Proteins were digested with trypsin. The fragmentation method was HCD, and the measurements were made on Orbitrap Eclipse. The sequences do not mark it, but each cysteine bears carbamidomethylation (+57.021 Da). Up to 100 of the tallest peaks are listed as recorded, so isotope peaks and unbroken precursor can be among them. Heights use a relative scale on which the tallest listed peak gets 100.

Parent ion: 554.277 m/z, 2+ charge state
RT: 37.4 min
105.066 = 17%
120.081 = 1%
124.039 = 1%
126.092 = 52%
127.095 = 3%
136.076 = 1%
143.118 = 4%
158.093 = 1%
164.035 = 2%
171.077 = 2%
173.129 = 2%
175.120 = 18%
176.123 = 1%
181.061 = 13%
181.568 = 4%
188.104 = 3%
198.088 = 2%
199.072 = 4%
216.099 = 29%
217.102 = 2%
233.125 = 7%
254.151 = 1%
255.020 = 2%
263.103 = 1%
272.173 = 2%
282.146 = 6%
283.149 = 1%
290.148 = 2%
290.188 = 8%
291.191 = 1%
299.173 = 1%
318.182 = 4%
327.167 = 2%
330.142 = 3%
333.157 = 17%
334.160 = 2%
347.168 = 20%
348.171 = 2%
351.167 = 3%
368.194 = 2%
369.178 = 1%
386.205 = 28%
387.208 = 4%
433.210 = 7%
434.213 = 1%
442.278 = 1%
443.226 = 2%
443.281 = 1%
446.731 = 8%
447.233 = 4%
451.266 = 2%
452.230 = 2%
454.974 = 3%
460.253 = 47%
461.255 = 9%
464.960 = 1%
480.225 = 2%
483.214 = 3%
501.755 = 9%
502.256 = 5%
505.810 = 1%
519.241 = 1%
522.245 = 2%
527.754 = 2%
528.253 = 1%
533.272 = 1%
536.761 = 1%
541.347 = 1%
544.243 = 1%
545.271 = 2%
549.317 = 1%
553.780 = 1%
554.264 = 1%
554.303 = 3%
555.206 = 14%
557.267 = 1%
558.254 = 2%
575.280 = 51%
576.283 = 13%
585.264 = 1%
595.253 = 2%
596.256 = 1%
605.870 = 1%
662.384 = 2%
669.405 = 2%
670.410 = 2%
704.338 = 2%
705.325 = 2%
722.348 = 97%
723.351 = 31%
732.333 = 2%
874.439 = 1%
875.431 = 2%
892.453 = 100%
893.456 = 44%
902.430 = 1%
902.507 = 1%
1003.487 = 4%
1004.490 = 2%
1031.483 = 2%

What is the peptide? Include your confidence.
- SQK(ac)FDLGDR | near certain, 99%

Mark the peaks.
{"120.08": "imm(F)", "126.09": "imm(K(ac)-NH3)", "127.10": "imm(K(ac)-NH3) M+1", "143.12": "imm(K(ac))", "158.09": "y1-NH3", "175.12": "y1", "176.12": "y1 M+1", "188.10": "a2", "198.09": "b2-H2O", "199.07": "b2-NH3", "216.10": "b2", "217.10": "b2 M+1", "263.10": "int. FD", "290.15": "y2", "290.19": "int. K(ac)F-CO", "291.19": "int. K(ac)F-CO M+1", "299.17": "int. QK(ac)", "318.18": "int. K(ac)F", "330.14": "y3-NH3", "347.17": "y3", "348.17": "y3 M+1", "368.19": "b3-H2O", "369.18": "b3-NH3", "386.21": "b3", "387.21": "b3 M+1", "433.21": "int. K(ac)FD", "434.21": "int. K(ac)FD M+1", "443.23": "y4-NH3", "446.73": "y7 2+", "447.23": "y7 2+ M+1", "460.25": "y4", "461.26": "y4 M+1", "501.76": "y8-H2O 2+", "502.26": "y8-H2O 2+ M+1", "533.27": "b4", "545.27": "precursor-H2O 2+", "557.27": "y5-H2O", "558.25": "y5-NH3", "575.28": "y5", "576.28": "y5 M+1", "704.34": "y6-H2O", "705.33": "y6-NH3", "722.35": "y6", "723.35": "y6 M+1", "874.44": "y7-H2O", "875.43": "y7-NH3", "892.45": "y7", "893.46": "y7 M+1", "1003.49": "y8-NH3", "1004.49": "y8-NH3 M+1"}

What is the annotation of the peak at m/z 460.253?
The m/z 460.253 peak is y4, meaning the last 4 residues (LGDR), charge 1+.

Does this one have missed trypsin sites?
There are none.

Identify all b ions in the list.
b2, b3 and b4.